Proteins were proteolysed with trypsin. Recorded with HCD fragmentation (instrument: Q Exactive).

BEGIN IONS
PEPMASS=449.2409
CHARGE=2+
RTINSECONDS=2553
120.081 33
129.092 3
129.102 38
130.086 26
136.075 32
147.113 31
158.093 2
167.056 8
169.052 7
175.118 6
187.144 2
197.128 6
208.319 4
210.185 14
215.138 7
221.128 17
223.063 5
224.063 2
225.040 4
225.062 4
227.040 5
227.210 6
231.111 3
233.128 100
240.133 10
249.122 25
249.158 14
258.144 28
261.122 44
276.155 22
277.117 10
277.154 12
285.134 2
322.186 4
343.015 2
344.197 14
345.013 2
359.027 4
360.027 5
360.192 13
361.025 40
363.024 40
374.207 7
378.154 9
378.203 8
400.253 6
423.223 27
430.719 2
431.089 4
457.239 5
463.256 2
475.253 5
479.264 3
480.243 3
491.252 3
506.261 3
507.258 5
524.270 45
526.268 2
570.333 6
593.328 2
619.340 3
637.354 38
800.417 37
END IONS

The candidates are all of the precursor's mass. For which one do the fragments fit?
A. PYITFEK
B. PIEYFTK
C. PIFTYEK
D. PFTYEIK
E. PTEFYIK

PYITFEK (A).

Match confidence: 99%
Peak assignments:
m/z 120.081: imm. F
m/z 129.102: y1-H2O
m/z 130.086: y1-NH3
m/z 136.075: imm. Y
m/z 147.113: y1
m/z 187.144: int. IT-CO
m/z 197.128: int. IT-H2O
m/z 215.138: int. IT
m/z 221.128: int. TF-CO
m/z 231.111: int. TF-H2O
m/z 233.128: a2
m/z 249.122: int. TF
m/z 249.158: int. YI-CO
m/z 258.144: y2-H2O
m/z 261.122: b2
m/z 276.155: y2
m/z 277.117: int. FE
m/z 277.154: int. YI
m/z 360.192: int. YIT-H2O
m/z 374.207: b3
m/z 378.203: int. YIT
m/z 423.223: y3
m/z 457.239: b4-H2O
m/z 475.253: b4
m/z 491.252: int. ITFE
m/z 506.261: y4-H2O
m/z 524.270: y4
m/z 619.340: y5-H2O
m/z 637.354: y5
m/z 800.417: y6